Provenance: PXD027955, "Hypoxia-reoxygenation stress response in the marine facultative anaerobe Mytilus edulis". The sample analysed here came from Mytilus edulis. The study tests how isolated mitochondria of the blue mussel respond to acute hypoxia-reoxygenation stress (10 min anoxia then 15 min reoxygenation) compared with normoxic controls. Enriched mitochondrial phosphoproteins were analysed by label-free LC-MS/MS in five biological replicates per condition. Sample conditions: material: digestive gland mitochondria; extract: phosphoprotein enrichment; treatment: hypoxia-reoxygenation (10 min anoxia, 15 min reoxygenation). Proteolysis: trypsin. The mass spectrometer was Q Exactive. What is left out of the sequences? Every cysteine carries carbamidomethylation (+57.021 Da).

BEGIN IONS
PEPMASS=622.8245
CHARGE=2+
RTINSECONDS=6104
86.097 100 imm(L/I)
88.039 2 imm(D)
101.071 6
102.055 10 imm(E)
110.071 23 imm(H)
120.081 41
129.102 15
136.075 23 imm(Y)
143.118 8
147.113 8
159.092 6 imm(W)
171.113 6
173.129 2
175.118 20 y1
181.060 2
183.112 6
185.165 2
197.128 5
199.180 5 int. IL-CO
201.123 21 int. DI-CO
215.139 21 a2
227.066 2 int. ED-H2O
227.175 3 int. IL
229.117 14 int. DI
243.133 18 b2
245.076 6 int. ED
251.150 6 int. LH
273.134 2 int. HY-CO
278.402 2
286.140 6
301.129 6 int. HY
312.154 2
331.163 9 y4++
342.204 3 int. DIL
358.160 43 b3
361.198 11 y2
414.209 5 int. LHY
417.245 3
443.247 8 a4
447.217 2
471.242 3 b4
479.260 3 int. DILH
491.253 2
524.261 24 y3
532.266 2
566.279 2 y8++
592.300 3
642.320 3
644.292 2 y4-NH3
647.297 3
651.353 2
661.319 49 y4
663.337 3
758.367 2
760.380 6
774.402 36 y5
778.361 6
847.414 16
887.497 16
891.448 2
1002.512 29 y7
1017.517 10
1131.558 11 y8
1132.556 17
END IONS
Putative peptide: LEDILHYWR, confident
PTMs: none
Formula: C59H85N15O15
Error: -0.4 ppm
Backbone bonds with an ion: 8 of 8
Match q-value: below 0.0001
Neutral mass: 1243.634 Da